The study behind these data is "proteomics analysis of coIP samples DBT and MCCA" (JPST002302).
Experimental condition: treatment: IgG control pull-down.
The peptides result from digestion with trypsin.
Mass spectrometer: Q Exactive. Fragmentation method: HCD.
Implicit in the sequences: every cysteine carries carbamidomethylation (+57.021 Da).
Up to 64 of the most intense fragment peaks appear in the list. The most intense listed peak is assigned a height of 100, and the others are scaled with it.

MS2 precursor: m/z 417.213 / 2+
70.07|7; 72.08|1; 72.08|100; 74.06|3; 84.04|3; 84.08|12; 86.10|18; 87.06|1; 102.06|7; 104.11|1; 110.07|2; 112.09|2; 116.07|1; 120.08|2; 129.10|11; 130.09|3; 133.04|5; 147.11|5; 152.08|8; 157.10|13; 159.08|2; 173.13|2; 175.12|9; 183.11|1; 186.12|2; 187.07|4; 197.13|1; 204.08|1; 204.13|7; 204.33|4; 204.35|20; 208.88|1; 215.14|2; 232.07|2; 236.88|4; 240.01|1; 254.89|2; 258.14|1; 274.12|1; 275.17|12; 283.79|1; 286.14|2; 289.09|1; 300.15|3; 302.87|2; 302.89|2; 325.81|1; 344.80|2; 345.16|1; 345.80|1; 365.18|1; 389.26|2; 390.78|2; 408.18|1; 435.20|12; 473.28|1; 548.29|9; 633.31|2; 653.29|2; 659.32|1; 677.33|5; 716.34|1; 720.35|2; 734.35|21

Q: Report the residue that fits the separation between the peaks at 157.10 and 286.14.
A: Peak-to-peak difference 129.04; matches glutamate (E), residue mass 129.04.

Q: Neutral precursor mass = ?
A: 832.411 Da; that is (m/z − 1.00728) times 2.

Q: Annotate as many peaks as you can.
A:
y1	147.11
y2	204.13
y3	275.17
y4	435.20
y5	548.29
y6	677.33
y7	734.35
b2	157.10
b3	286.14
y1-NH3	130.09
y2-H2O	186.12
y6-H2O	659.32
y7-H2O	716.34
a2	129.10
a3	258.14
int GE-CO	159.08
int GE	187.07
int CA-CO	204.08
int CA	232.07
int LC	274.12
int CAG	289.09
int GEL	300.15
int LCA	345.16
V immonium	72.08
E-H2O immonium	84.04
K-NH3 immonium	84.08
L/I immonium	86.10
E immonium	102.06
C(cam) immonium	133.04

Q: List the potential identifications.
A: VGELCAGK (confidence 99%)

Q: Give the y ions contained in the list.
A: y1, y2, y3, y4, y5, y6 and y7.